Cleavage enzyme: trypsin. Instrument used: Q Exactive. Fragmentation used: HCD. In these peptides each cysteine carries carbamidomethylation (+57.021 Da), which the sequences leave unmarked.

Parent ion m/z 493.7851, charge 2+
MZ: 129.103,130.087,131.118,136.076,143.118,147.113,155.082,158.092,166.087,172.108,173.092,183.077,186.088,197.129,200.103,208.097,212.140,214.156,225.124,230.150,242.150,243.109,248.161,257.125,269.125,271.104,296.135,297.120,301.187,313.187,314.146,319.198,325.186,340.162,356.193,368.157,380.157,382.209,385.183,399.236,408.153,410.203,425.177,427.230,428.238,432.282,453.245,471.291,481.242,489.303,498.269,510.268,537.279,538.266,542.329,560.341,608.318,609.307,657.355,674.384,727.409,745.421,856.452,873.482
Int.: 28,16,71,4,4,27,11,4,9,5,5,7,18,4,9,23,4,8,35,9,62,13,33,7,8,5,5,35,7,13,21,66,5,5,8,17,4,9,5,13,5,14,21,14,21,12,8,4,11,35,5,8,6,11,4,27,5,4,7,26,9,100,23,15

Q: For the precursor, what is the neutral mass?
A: 985.556 Da, calculated as (m/z − 1.00728) × 2.

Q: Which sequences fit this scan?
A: IQANAGIATK
Chance of being right: 99%

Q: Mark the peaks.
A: y8 = 745.421 | y3 = 319.198 | b2 = 242.150 | y5 = 489.303 | b2-NH3 = 225.124 | y2 = 248.161 | y1-H2O = 129.103 | y1 = 147.113 | y6 = 560.341 | y7 = 674.384 | y9-NH3 = 856.452 | y9-H2O 2+ = 428.238 | QAN internal = 314.146 | AN internal = 186.088 | y1-NH3 = 130.087 | y9 = 873.482 | b4 = 427.230 | b4-NH3 = 410.203 | b3 = 313.187 | NAG internal = 243.109 | a4 = 399.236 | y4 = 432.282 | b6-NH3 = 538.266 | b5-NH3 = 481.242 | AT-H2O internal = 155.082 | y8-H2O = 727.409 | y2-H2O = 230.150 | QA internal = 200.103 | NAGI internal = 356.193 | a2 = 214.156 | y3-H2O = 301.187 | ANA internal = 257.125 | y7-NH3 = 657.355 | b6-H2O = 537.279 | AT internal = 173.092 | QANA internal = 385.183 | QA-CO internal = 172.108 | b5 = 498.269 | AN-CO internal = 158.092 | y5-H2O = 471.291 | y6-H2O = 542.329

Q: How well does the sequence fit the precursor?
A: Theoretical m/z = 493.7851, thus error = 0.0 ppm.

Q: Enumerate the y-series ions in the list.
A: y1, y2, y3, y4, y5, y6, y7, y8 and y9.

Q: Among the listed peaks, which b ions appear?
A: b2, b3, b4 and b5.